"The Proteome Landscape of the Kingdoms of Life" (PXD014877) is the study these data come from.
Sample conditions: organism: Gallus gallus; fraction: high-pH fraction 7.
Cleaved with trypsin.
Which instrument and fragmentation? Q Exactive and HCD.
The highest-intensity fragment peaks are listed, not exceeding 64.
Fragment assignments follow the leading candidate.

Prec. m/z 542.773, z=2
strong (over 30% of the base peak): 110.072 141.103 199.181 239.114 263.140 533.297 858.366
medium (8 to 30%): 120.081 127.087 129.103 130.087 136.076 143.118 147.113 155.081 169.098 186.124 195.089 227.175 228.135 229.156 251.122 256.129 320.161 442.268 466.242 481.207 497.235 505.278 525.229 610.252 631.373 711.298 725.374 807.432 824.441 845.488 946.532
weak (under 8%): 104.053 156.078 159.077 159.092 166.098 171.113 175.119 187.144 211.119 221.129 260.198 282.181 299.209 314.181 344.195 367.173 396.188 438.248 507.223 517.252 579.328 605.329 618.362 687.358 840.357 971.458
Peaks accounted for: 147.11 y1 +K, 481.21 y4 +SC(+57.02)S, 610.25 y5 +E, 711.30 y6 +T, 858.37 y7 +F, 971.46 y8 +L, 227.18 b2 +LL, 129.10 y1-H2O, 130.09 y1-NH3, 840.36 y7-H2O, 199.18 a2, 120.08 Imm-F
Match: LLFTESC(+57.02)SK
How sure: 99%
Lower-ranked matches: nothing close
Modifications: carbamidomethylation on C7 | Formula: C47H77N11O16S | Share of listed intensity explained: 27% | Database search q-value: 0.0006 | Protein match: Proteasome assembly chaperone 2 (PSMG2, A0A8V0X9V0) | Position in protein: 189-197 | Species: Gallus gallus | Order not fixed by the main ion series: S6-S8